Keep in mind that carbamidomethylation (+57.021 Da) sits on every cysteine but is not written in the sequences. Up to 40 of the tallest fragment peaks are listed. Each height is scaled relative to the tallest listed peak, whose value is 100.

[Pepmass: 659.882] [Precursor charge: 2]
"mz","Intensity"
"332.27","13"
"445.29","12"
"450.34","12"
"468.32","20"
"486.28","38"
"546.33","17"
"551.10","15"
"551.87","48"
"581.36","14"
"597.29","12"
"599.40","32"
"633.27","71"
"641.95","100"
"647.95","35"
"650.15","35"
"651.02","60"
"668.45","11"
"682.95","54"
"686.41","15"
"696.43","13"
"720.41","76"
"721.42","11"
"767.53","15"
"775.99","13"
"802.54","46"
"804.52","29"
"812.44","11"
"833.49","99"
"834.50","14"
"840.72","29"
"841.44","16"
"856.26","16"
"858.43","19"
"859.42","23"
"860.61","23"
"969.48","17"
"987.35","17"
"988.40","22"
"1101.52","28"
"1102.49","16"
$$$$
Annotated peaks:
y5	633.27
y7 +SL	833.49
b6	686.41
b6-H2O	668.45
b4-H2O or y4-H2O	468.32
b4 or y4	486.28
parent-H2O++	651.02
y7 13C	834.50
Peptide call: LVCISLM[Oxidation]IVVR (prob. 0.80); or LVCILSM[Oxidation]IVVR (prob. 0.10)
The order of two neighbouring residues is in doubt.
Neutral mass: 1317.749 Da

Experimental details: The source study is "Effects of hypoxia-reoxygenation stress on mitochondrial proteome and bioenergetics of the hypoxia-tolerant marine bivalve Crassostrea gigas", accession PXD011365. The sample was prepared from Magallana gigas. Digestion protease: trypsin. The fragment scans are low resolution (about ±0.5 m/z).